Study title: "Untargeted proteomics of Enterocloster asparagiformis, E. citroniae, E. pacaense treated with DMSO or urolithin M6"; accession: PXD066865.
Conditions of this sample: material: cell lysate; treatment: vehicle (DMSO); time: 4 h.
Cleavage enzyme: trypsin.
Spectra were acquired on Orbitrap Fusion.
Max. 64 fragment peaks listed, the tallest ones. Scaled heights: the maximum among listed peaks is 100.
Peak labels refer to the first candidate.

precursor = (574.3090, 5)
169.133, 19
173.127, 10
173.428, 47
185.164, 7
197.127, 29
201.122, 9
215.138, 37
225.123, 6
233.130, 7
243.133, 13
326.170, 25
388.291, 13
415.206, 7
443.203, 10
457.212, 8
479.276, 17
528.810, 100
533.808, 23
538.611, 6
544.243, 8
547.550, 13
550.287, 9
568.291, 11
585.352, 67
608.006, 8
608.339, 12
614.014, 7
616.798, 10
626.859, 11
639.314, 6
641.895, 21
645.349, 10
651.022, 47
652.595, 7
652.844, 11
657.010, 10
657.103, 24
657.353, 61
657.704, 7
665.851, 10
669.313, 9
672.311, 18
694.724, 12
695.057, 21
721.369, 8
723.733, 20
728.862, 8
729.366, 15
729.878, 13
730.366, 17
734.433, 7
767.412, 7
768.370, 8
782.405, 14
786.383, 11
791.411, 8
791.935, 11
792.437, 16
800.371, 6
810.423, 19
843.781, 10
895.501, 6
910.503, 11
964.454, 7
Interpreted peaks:
215.138	a2
225.123	b2-H2O
243.133	b2
326.170	int(PVE)
388.291	y3
457.212	int(PVEM)
479.276	y8++
528.810	y9++
544.243	int(PVEMS)
550.287	b5-H2O
568.291	b5
585.352	y10++
614.014	y16+++
641.895	y11++
694.724	y18+++
695.057	y18+++ 13C
723.733	y19+++
734.433	y13++
767.412	y20+++
810.423	y21+++
Putative peptide: ELPVEMSIEEKDGQIIVSRPNDLKK 0.99
PTMs: none | Elemental formula: C124H211N33O42S | Theoretical neutral mass: 2866.5110 Da | Cleavages seen: 12 of 24 | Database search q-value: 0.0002 | Protein match: Large ribosomal subunit protein uL6 (rplF, C0CVH2) | Organism: [Clostridium] asparagiforme | Precursor neutral mass: 2866.509 Da | Order not shown by the fragments: E1-L2, P3-V4, I8-E9, E10-D12, G13-Q14, S18-D22, L23-K25